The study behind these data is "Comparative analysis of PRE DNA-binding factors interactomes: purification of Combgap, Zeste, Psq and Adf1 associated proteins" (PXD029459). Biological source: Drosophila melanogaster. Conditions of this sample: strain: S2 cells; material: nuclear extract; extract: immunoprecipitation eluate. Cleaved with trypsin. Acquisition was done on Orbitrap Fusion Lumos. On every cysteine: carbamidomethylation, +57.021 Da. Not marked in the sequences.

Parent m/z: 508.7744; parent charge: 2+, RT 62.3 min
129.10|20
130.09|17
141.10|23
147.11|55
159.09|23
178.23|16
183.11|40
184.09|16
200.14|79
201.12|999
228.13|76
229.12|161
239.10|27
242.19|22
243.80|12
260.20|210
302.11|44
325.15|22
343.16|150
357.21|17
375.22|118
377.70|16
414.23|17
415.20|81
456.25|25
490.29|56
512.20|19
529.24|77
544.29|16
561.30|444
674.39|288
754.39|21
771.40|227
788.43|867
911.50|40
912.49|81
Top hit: DLNIWDLK, probability 99%
Modifications: none; Explained intensity: 91%; Bonds covered: 6 of 7; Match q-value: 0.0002; Neutral mass: 1015.534 Da
Annotation: 129.10 is y1-H2O, 130.09 is y1-NH3, 147.11 is y1, 159.09 is Imm-W, 200.14 is LN-CO internal, 201.12 is a2, 228.13 is LN internal, 229.12 is b2, 242.19 is y2-H2O, 260.20 is y2, 302.11 is WD internal, 325.15 is b3-H2O, 343.16 is b3, 375.22 is y3, 415.20 is IWD internal, 456.25 is b4, 529.24 is NIWD internal, 561.30 is y4, 674.39 is y5, 771.40 is y6-NH3, 788.43 is y6